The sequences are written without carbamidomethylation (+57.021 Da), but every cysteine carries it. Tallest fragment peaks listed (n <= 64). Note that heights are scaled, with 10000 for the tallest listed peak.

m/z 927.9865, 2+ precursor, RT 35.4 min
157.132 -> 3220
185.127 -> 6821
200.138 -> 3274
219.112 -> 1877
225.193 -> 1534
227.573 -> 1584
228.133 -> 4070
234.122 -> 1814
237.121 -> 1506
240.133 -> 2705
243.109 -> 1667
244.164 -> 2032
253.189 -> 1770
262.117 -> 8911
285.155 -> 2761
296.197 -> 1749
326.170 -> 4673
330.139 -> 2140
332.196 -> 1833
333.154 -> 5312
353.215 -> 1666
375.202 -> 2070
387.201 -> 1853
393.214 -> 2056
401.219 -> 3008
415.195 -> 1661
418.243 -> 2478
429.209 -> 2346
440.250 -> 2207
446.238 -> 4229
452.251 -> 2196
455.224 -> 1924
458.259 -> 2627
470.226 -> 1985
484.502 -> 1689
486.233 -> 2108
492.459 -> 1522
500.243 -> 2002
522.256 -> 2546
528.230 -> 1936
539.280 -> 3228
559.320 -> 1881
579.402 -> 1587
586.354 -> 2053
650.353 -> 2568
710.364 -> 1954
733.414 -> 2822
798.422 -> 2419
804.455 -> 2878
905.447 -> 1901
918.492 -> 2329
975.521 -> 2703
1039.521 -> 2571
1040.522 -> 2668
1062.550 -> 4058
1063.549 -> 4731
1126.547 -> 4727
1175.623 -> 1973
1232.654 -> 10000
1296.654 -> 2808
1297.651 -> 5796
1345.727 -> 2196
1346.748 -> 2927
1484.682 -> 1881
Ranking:
- IAFNLGLSGNAFKEM(+15.99)VK 99%
Modified residues: oxidation on M15
Formula: C84H135N21O24S
Theoretical neutral mass: 1853.9710 Da
Precursor mass error: -6.7 ppm
Explained intensity: 48%
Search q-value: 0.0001
Protein match: Succinate--CoA ligase [ADP-forming] subunit beta (sucC, A5FHX8)
Protein positions: 172-188
Protein's organism: Flavobacterium johnsoniae
Marked peaks:
157.132 -> 3220 (a2)
185.127 -> 6821 (b2)
200.138 -> 3274 (unassigned)
219.112 -> 1877 (unassigned)
225.193 -> 1534 (unassigned)
227.573 -> 1584 (unassigned)
228.133 -> 4070 (unassigned)
234.122 -> 1814 (unassigned)
237.121 -> 1506 (unassigned)
240.133 -> 2705 (unassigned)
243.109 -> 1667 (int(GNA))
244.164 -> 2032 (unassigned)
253.189 -> 1770 (unassigned)
262.117 -> 8911 (unassigned)
285.155 -> 2761 (int(NLG))
296.197 -> 1749 (unassigned)
326.170 -> 4673 (unassigned)
330.139 -> 2140 (int(SGNA))
332.196 -> 1833 (b3)
333.154 -> 5312 (int(AFN))
353.215 -> 1666 (unassigned)
375.202 -> 2070 (y3-H2O)
387.201 -> 1853 (unassigned)
393.214 -> 2056 (y3)
401.219 -> 3008 (unassigned)
415.195 -> 1661 (unassigned)
418.243 -> 2478 (a4)
429.209 -> 2346 (b4-NH3)
440.250 -> 2207 (unassigned)
446.238 -> 4229 (b4)
452.251 -> 2196 (unassigned)
455.224 -> 1924 (unassigned)
458.259 -> 2627 (y4-CH4SO)
470.226 -> 1985 (unassigned)
484.502 -> 1689 (unassigned)
486.233 -> 2108 (unassigned)
492.459 -> 1522 (unassigned)
500.243 -> 2002 (unassigned)
522.256 -> 2546 (y4)
528.230 -> 1936 (unassigned)
539.280 -> 3228 (unassigned)
559.320 -> 1881 (b5)
579.402 -> 1587 (unassigned)
586.354 -> 2053 (y5-CH4SO)
650.353 -> 2568 (y5)
710.364 -> 1954 (unassigned)
733.414 -> 2822 (unassigned)
798.422 -> 2419 (unassigned)
804.455 -> 2878 (y7-CH4SO)
905.447 -> 1901 (unassigned)
918.492 -> 2329 (unassigned)
975.521 -> 2703 (y9-CH4SO)
1039.521 -> 2571 (y9)
1040.522 -> 2668 (y9 iso1)
1062.550 -> 4058 (y10-CH4SO)
1063.549 -> 4731 (y10-CH4SO iso1)
1126.547 -> 4727 (y10)
1175.623 -> 1973 (unassigned)
1232.654 -> 10000 (y12-CH4SO)
1296.654 -> 2808 (y12)
1297.651 -> 5796 (unassigned)
1345.727 -> 2196 (unassigned)
1346.748 -> 2927 (unassigned)
1484.682 -> 1881 (unassigned)

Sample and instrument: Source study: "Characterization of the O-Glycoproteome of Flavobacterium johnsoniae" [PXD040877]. The analysed material came from Flavobacterium johnsoniae UW101. The digesting enzyme was trypsin. The mass spectrometer was Orbitrap Fusion Lumos.